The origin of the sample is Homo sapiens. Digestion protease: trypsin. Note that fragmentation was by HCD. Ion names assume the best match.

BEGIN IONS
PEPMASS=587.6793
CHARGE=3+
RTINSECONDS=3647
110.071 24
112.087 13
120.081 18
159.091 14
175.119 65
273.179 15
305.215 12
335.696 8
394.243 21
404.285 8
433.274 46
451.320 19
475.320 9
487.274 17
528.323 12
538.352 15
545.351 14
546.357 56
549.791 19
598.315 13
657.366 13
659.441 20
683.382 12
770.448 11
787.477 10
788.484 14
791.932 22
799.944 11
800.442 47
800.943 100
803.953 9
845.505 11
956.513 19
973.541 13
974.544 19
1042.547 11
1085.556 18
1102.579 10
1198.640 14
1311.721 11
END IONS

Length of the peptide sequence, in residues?
Residue count: 12.

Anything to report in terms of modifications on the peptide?
Yes, it has a TMTpro tag on the N-terminus.

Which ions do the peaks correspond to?
mz,ion
175.119,y1 +R
545.351,y4 +TLR
273.179,y4^2+
787.477,y6 +LE
394.243,y6^2+
973.541,y8 +GE
487.274,y8^2+
1102.579,y9 +E
433.274,b1 +[TMTpro]-Q
546.357,b2 +L
659.441,b3 +L
788.484,b4 +E
845.505,b5 +G
974.544,b6 +E
528.323,y4-NH3
657.366,y5-NH3
770.448,y6-NH3
956.513,y8-NH3
1085.556,y9-NH3
1311.721,y11-NH3
112.087,Imm-R-NH3
305.215,cleaved tag

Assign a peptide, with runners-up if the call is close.
[TMTpro]-QLLEGELETLRR
Probability correct: 99%

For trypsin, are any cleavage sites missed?
Yes, 1; the enzyme did not cut after R11.